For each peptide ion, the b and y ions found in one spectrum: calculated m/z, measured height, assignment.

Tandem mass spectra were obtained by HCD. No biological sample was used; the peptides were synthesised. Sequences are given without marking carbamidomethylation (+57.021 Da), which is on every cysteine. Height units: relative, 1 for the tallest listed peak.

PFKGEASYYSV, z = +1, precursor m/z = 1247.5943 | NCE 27
245.128(0.130) "b_2+"
373.223(0.340) "b_3+"
430.245(0.080) "b_4+"
559.287(0.290) "b_5+"
630.325(0.490) "b_6+"
717.357(0.460) "b_7+"
875.378(0.090) "y_8+"
880.420(0.880) "b_8+"
1003.473(0.410) "y_9+"
1043.483(1.000) "b_9+"
1130.515(0.480) "b_10+"
1150.542(0.050) "y_10+"

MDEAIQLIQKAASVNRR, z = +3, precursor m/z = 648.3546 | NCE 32
175.119(0.100) "y_1+"
247.075(0.490) "b_2+"
376.117(0.290) "b_3+"
387.222(0.020) "y_7++"
447.154(0.280) "b_4+"
451.270(0.030) "y_8++"
515.299(0.090) "y_9++"
560.238(0.030) "b_5+"
571.841(0.250) "y_10++"
628.383(0.390) "y_11++"
688.297(0.010) "b_6+"
692.413(1.000) "y_12++"
702.401(0.010) "y_6+"
748.955(0.620) "y_13++"
773.438(0.010) "y_7+"
784.473(0.460) "y_14++"
848.995(0.430) "y_15++"
906.508(0.480) "y_16++"

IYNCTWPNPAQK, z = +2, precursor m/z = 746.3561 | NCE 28
147.113(0.070) "y_1+"
275.171(0.060) "y_2+"
277.155(0.190) "b_2+"
346.208(0.020) "y_3+"
391.198(0.120) "b_3+"
443.261(0.320) "y_4+"
551.228(0.050) "b_4+"
557.304(0.060) "y_5+"
608.282(0.060) "y_10++"
652.276(0.030) "b_5+"
654.357(1.000) "y_6+"
689.814(0.040) "y_11++"
838.355(0.050) "b_6+"
840.436(0.380) "y_7+"
941.484(0.270) "y_8+"
1049.451(0.010) "b_8+"
1101.515(0.190) "y_9+"
1215.557(0.240) "y_10+"
1378.621(0.030) "y_11+"

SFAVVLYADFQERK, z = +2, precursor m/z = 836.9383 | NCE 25
147.113(0.040) "y_1+"
235.108(0.190) "b_2+"
303.214(0.130) "y_2+"
306.145(0.830) "b_3+"
405.213(0.860) "b_4+"
432.257(0.060) "y_3+"
504.282(0.610) "b_5+"
528.759(0.040) "y_8++"
560.315(0.070) "y_4+"
585.301(0.130) "y_9++"
617.366(0.310) "b_6+"
634.835(0.340) "y_10++"
684.370(0.290) "y_11++"
707.383(0.400) "y_5+"
719.888(0.360) "y_12++"
763.886(0.010) "b_13++"
780.429(0.120) "b_7+"
793.422(0.030) "y_13++"
822.410(0.360) "y_6+"
851.466(0.080) "b_8+"
893.448(0.650) "y_7+"
966.493(0.100) "b_9+"
1056.511(1.000) "y_8+"
1113.562(0.020) "b_10+"
1169.595(0.890) "y_9+"
1268.663(0.660) "y_10+"
1367.732(0.080) "y_11+"
1370.663(0.030) "b_12+"
1438.769(0.050) "y_12+"
1526.764(0.030) "b_13+"

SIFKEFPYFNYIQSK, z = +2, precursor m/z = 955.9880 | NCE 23
201.123(0.050) "b_2+"
234.145(0.090) "y_2+"
348.192(0.070) "b_3+"
362.203(0.140) "y_3+"
475.287(0.070) "y_4+"
476.287(0.100) "b_4+"
605.329(0.370) "b_5+"
638.351(0.030) "y_5+"
718.848(0.040) "b_11++"
752.398(0.720) "b_6+"
782.396(0.260) "y_12++"
855.930(0.530) "y_13++"
882.935(0.050) "b_14++"
899.462(0.080) "y_7+"
912.472(0.030) "y_14++"
1012.514(0.060) "b_8+"
1062.526(0.060) "y_8+"
1159.582(1.000) "b_9+"
1273.625(0.030) "b_10+"
1306.647(0.440) "y_10+"
1435.689(0.370) "y_11+"
1436.688(0.210) "b_11+"
1549.773(0.110) "b_12+"
1563.784(0.050) "y_12+"
1677.831(0.060) "b_13+"

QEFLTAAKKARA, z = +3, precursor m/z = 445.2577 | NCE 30
223.148(0.020) "y_4++"
246.156(0.020) "y_2+"
258.108(0.040) "b_2+"
287.195(0.070) "y_5++"
317.193(0.120) "y_3+"
322.714(0.160) "y_6++"
358.232(0.220) "y_7++"
408.756(1.000) "y_8++"
445.288(0.370) "y_4+"
465.298(0.580) "y_9++"
509.290(0.090) "b_9++"
538.832(0.540) "y_10++"
544.809(0.020) "b_10++"
573.383(0.180) "y_5+"
603.354(0.060) "y_11++"
644.420(0.160) "y_6+"
715.457(0.110) "y_7+"
816.505(0.130) "y_8+"
1088.610(0.030) "b_10+"

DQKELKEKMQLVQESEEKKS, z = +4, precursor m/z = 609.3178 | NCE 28
106.050(0.667) "y_1+"
244.093(0.667) "b_2+"
354.182(0.667) "y_6++"
482.733(0.333) "y_8++"
490.938(0.333) "b_12+++"
491.282(0.333) "y_4+"
533.624(0.333) "b_13+++"
620.325(0.333) "y_5+"
686.369(0.667) "b_11++"
688.361(0.333) "y_17+++"
707.357(0.667) "y_6+"
731.059(1.000) "y_18+++"
735.903(0.667) "b_12++"
836.400(0.333) "y_7+"
964.458(0.333) "y_8+"

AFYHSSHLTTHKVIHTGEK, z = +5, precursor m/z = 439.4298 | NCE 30
147.113(0.650) "y_1+"
219.113(0.320) "b_2+"
276.155(0.090) "y_2+"
286.145(0.280) "y_5++"
333.177(0.500) "y_3+"
342.687(0.100) "y_6++"
434.225(1.000) "y_4+"
456.269(0.110) "y_8++"
500.948(0.190) "y_13+++"
524.799(0.290) "y_9++"
558.969(0.370) "y_15+++"
571.283(0.700) "y_5+"
575.322(0.260) "y_10++"
604.655(0.530) "y_16+++"
625.846(0.610) "y_11++"
682.388(0.410) "y_12++"
684.367(0.560) "y_6+"
750.918(0.070) "y_13++"
783.436(0.590) "y_7+"
837.950(0.110) "y_15++"
911.531(0.250) "y_8+"

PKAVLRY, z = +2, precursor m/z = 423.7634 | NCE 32
182.081(0.100) "y_1+"
226.155(0.120) "b_2+"
297.192(0.050) "b_3+"
338.182(0.040) "y_2+"
375.237(0.110) "y_6++"
451.266(0.070) "y_3+"
550.335(0.160) "y_4+"
621.372(1.000) "y_5+"
749.467(0.420) "y_6+"